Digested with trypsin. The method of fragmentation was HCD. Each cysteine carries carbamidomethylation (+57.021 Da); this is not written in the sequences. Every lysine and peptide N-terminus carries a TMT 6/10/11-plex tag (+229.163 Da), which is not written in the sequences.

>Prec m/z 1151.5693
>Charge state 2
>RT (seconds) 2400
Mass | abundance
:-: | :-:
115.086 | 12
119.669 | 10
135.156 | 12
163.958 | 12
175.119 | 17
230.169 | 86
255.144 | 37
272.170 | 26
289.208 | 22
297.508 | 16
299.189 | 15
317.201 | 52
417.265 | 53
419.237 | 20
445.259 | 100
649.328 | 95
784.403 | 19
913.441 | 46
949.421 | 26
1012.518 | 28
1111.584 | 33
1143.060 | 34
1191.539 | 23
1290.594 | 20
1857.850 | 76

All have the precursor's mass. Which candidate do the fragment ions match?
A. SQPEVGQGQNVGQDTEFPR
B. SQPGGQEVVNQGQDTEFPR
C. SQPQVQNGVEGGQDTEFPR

SQPGGQEVVNQGQDTEFPR, candidate B. Match counts for b and y ions: 10 for A, 14 for B and 8 for C.

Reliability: 99%
Peak identities: y1 175.119 | intact tag 230.169 | y2-NH3 255.144 | y2 272.170 | a1 289.208 | b1 317.201 | a2 417.265 | y3 419.237 | b2 445.259 | y5 649.328 | b6 784.403 | b7 913.441 | y8 949.421 | b8 1012.518 | b9 1111.584 | precursor-NH3++ 1143.060 | y10 1191.539 | y11 1290.594 | y17 1857.850